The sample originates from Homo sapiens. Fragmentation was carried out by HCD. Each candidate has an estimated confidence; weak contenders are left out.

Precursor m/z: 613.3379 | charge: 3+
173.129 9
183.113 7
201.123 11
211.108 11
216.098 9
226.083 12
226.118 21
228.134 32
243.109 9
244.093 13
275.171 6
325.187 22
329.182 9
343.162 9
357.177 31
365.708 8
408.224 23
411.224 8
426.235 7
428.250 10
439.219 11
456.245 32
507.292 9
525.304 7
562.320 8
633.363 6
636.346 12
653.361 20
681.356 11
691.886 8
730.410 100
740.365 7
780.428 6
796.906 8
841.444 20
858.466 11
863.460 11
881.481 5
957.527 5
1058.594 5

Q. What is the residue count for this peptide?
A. 17 amino acid residues.

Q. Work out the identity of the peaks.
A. 275.171 = y2, 562.320 = y5, 633.363 = y6, 730.410 = y7, 365.708 = y7^2+, 858.466 = y8, 1058.594 = y10, 691.886 = y13^2+, 228.134 = b2, 357.177 = b3, 456.245 = b4, 681.356 = b6, 780.428 = b7, 881.481 = b8, 841.444 = y8-NH3, 211.108 = b2-NH3, 439.219 = b4-NH3, 863.460 = b8-H2O, 329.182 = a3, 428.250 = a4, 653.361 = a6, 173.129 = internal-VT-CO, 183.113 = internal-VT-H2O, 201.123 = internal-VT, 216.098 = internal-NE-CO, 226.083 = internal-NE-H2O, 226.118 = internal-PQ, 244.093 = internal-NE, 325.187 = internal-VPQ, 343.162 = internal-NEV, 426.235 = internal-PQVT, 525.304 = internal-PQVTV

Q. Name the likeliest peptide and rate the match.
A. LNEVPQVTVQPASTVQK (confidence 0.99)

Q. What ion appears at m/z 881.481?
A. That's b8 at m/z 881.481, in other words the first 8 residues (LNEVPQVT), charge 1+.

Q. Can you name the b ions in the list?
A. b2, b3, b4, b6, b7 and b8.

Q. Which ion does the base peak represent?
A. The peak at m/z 730.410 belongs to y7, i.e. the last 7 residues (PASTVQK), charge 1+.